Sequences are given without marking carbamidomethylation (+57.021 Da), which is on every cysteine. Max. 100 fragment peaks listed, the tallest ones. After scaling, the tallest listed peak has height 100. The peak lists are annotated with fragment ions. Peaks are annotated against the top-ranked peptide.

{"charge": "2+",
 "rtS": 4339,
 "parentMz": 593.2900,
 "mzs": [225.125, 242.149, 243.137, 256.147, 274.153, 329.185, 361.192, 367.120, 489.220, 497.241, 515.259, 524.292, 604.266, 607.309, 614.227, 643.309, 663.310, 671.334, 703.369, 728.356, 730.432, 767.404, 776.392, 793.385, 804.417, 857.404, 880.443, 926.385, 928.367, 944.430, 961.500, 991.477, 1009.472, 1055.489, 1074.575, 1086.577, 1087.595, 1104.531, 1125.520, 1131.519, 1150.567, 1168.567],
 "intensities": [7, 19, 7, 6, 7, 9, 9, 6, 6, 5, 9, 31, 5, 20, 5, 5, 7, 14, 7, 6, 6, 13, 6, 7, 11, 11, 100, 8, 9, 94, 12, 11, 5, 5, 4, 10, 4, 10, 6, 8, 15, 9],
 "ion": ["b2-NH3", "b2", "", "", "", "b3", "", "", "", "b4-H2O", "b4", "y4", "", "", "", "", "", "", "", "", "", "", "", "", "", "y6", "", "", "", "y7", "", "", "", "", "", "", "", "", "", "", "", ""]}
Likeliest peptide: LQSWM[Oxidation]YSVR, probability 98%
PTMs: oxidation on M5 | Share of listed intensity explained: 34% | Backbone bonds with an ion: 4 of 8 | Measured neutral mass: 1184.565 Da

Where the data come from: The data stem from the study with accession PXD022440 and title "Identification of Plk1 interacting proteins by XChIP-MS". Organism(s): Xenopus laevis. Formaldehyde cross-linked nuclei, sonication, immunoprecipitation with anti-Plk1 or pre-immune serum on protein A Sepharose, short SDS-PAGE, in-gel trypsin digestion; nanoRSLC C18 75 cm, 180 min gradient, TripleTOF 4600, DDA top 20 CID. Recorded for this sample: material: chromatin immunoprecipitate from sperm nuclei replicated in egg extract; extract: formaldehyde cross-linked chromatin immunoprecipitation, in-gel tryptic digest. Proteins were cut into peptides with trypsin. Source instrument: TripleTOF 4600.